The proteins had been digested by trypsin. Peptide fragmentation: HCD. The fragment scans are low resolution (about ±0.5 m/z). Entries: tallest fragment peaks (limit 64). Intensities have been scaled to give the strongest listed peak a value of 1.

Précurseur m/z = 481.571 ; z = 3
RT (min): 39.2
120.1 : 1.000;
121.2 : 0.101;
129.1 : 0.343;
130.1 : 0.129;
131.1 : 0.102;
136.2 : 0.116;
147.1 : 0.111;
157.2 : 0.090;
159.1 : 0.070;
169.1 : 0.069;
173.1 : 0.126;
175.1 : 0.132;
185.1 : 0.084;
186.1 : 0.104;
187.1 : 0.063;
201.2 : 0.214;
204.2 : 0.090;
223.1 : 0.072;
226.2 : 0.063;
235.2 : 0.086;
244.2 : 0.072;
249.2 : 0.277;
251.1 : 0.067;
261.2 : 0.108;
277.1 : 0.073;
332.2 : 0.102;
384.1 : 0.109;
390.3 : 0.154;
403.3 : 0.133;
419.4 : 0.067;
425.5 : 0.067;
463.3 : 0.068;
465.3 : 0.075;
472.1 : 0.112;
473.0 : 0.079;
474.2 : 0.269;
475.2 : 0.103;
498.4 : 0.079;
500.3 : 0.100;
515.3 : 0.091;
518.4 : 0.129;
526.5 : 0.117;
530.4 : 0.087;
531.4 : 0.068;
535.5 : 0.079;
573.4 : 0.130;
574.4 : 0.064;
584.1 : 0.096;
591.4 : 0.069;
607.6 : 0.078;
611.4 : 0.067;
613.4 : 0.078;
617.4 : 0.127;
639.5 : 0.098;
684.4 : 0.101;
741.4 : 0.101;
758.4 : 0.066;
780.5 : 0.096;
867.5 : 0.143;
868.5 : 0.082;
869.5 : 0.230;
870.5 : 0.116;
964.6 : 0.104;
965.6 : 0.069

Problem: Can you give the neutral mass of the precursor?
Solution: Applying (m/z − 1.00728) × 3 yields 1441.691 Da.

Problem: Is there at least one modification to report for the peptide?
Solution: No reportable modification.

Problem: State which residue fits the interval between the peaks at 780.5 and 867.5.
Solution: The residue matching the gap of 87.0 is serine (S), residue mass 87.0.

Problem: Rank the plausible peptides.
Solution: FEDSPSYVKWGK
Confidence in the match: 0.99

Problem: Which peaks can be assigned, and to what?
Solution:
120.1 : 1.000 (imm F);
121.2 : 0.101 (unknown);
129.1 : 0.343 (y1-H2O);
130.1 : 0.129 (unknown);
131.1 : 0.102 (unknown);
136.2 : 0.116 (imm Y);
147.1 : 0.111 (y1);
157.2 : 0.090 (unknown);
159.1 : 0.070 (imm W);
169.1 : 0.069 (unknown);
173.1 : 0.126 (unknown);
175.1 : 0.132 (unknown);
185.1 : 0.084 (unknown);
186.1 : 0.104 (unknown);
187.1 : 0.063 (unknown);
201.2 : 0.214 (unknown);
204.2 : 0.090 (y2);
223.1 : 0.072 (unknown);
226.2 : 0.063 (unknown);
235.2 : 0.086 (unknown);
244.2 : 0.072 (unknown);
249.2 : 0.277 (a2);
251.1 : 0.067 (unknown);
261.2 : 0.108 (unknown);
277.1 : 0.073 (b2);
332.2 : 0.102 (b6(2+));
384.1 : 0.109 (unknown);
390.3 : 0.154 (y3);
403.3 : 0.133 (unknown);
419.4 : 0.067 (unknown);
425.5 : 0.067 (y7-H2O(2+));
463.3 : 0.068 (b8(2+));
465.3 : 0.075 (unknown);
472.1 : 0.112 (unknown);
473.0 : 0.079 (unknown);
474.2 : 0.269 (unknown);
475.2 : 0.103 (unknown);
498.4 : 0.079 (unknown);
500.3 : 0.100 (unknown);
515.3 : 0.091 (unknown);
518.4 : 0.129 (y4);
526.5 : 0.117 (y9(2+));
530.4 : 0.087 (unknown);
531.4 : 0.068 (unknown);
535.5 : 0.079 (unknown);
573.4 : 0.130 (unknown);
574.4 : 0.064 (unknown);
584.1 : 0.096 (y10(2+));
591.4 : 0.069 (unknown);
607.6 : 0.078 (unknown);
611.4 : 0.067 (b10-H2O(2+));
613.4 : 0.078 (unknown);
617.4 : 0.127 (y5);
639.5 : 0.098 (unknown);
684.4 : 0.101 (unknown);
741.4 : 0.101 (unknown);
758.4 : 0.066 (unknown);
780.5 : 0.096 (y6);
867.5 : 0.143 (y7);
868.5 : 0.082 (y7 isotope);
869.5 : 0.230 (unknown);
870.5 : 0.116 (unknown);
964.6 : 0.104 (y8);
965.6 : 0.069 (y8 isotope)